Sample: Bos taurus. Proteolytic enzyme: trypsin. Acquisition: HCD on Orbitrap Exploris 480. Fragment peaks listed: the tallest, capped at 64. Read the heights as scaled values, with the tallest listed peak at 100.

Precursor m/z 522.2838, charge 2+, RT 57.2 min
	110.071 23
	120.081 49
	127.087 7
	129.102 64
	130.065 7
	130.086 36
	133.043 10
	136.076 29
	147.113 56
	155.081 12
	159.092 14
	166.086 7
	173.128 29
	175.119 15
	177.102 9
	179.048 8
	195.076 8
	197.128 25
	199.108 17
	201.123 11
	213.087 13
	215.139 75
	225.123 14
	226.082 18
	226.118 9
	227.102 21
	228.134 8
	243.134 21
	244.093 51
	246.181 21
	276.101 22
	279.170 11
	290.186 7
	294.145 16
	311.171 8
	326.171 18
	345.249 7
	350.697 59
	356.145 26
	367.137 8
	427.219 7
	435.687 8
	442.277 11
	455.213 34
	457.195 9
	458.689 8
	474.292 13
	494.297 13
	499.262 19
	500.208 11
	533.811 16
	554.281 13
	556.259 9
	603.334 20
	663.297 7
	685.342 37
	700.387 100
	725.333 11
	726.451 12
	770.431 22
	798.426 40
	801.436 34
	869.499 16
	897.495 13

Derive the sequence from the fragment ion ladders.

Precursor m/z 522.2838, charge 2+, neutral mass 1042.553 Da.

y ions: C-terminus first, starting mass water plus a proton (19.018):
y1 147.113: +128.095 = K
y2 246.181: +99.068 = V
y3 345.249: +99.068 = V
y4 474.292: +129.043 = E
y5 603.334: +129.042 = E
y6 700.387: +97.053 = P
y7 801.436: +101.049 = T
Going from the last y ion to the whole peptide (MH+): 242.12 = a gap that fits E + L/I, or K + N (order open)

So far the sequence reads {242.12}TPEEVVK, with masses in place of the unread parts.

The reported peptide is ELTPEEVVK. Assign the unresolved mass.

242.12 = EL (calculated 242.127)
Total: 1042.555 Da calculated, 1042.553 Da from the precursor.

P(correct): 99%
Assignments:
* 129.102 = y1-H2O
* 130.086 = y1-NH3
* 147.113 = y1
* 215.139 = a2
* 225.123 = b2-H2O
* 243.134 = b2
* 246.181 = y2
* 326.171 = b3-H2O
* 345.249 = y3
* 350.697 = y6²⁺
* 356.145 = internal PEE
* 455.213 = internal PEEV
* 457.195 = internal TPEE
* 474.292 = y4
* 554.281 = internal PEEVV
* 603.334 = y5
* 700.387 = y6
* 801.436 = y7
* 897.495 = y8-NH3